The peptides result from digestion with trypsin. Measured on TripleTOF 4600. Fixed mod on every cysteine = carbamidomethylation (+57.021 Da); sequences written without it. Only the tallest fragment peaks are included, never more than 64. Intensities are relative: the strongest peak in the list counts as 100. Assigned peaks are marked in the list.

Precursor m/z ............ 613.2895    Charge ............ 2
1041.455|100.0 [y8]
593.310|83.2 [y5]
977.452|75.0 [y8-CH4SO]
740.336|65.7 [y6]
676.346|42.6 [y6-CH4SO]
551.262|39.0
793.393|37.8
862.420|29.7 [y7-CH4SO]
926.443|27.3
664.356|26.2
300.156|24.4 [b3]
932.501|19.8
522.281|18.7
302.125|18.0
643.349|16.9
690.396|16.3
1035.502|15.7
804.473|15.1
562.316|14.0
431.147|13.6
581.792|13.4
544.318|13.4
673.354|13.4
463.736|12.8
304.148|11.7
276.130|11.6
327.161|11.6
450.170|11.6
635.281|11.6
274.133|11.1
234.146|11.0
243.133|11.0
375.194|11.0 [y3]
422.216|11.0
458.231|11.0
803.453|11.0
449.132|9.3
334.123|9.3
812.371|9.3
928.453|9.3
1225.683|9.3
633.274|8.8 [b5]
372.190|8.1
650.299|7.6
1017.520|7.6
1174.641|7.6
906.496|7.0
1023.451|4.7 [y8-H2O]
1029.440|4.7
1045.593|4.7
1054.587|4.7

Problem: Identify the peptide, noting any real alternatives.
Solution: AIDWM[+15.9949]AFAER
Probability correct: 0.99